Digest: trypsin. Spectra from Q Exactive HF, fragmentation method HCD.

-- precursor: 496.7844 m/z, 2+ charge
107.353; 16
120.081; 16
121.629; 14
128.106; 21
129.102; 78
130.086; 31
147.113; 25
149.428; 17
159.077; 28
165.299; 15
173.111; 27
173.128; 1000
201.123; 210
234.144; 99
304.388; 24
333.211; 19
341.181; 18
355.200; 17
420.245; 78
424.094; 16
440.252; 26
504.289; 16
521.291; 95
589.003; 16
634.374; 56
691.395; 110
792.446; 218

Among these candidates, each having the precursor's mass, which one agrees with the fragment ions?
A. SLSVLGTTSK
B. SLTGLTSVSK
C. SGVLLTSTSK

SLTGLTSVSK, labeled B. b and y ions that find a matching peak: 4 for A, 9 for B and 2 for C.

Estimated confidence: 99%
What each peak is: 173.128 a2; 792.446 y8; 201.123 b2; 691.395 y7; 234.144 y2; 521.291 y5; 420.245 y4; 129.102 y1-H2O; 634.374 y6; 130.086 y1-NH3; 159.077 internal-TG; 147.113 y1; 333.211 y3; 341.181 b4-H2O